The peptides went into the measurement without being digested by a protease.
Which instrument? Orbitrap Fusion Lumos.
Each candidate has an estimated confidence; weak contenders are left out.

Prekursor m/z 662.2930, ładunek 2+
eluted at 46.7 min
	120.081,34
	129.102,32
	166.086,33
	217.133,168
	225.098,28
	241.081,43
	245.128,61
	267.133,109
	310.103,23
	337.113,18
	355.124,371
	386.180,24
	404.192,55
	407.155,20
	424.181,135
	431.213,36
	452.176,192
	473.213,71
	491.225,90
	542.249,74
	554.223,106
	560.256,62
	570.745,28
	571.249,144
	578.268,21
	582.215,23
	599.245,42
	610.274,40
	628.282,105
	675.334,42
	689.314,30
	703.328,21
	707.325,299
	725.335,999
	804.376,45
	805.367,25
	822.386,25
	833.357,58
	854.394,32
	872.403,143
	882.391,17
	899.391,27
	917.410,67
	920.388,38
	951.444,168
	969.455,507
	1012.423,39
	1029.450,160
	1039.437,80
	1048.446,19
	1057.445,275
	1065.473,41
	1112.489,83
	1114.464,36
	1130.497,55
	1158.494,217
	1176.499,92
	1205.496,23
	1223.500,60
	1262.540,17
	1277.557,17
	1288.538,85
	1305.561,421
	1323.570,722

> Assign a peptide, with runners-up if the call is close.
(pyro)-QENPFPHSHTF
Probability: 99%

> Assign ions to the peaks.
166.086 [y1] | 267.133 [y2] | 404.192 [y3] | 491.225 [y4] | 628.282 [y5] | 725.335 [y6] | 872.403 [y7] | 969.455 [y8] | 542.249 [y9^2] | 241.081 [b2] | 355.124 [b3] | 452.176 [b4] | 599.245 [b5] | 833.357 [b7] | 920.388 [b8] | 1057.445 [b9] | 1158.494 [b10] | 386.180 [y3-18] | 473.213 [y4-18] | 610.274 [y5-18] | 707.325 [y6-18] | 854.394 [y7-18] | 951.444 [y8-18] | 337.113 [b3-18] | 582.215 [b5-17] | 1039.437 [b9-18] | 570.745 [b10-18^2] | 424.181 [a4] | 571.249 [a5] | 805.367 [a7] | 1029.450 [a9] | 1130.497 [a10] | 1323.570 [precursor] | 217.133 [internal PF-28] | 225.098 [internal HS] | 245.128 [internal PF] | 560.256 [internal PHSHT] | 703.328 [internal PFPHSH] | 120.081 [imm F]

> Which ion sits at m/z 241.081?
The ion observed at m/z 241.081 is b2. It represents the first 2 residues (QE), charge 1+.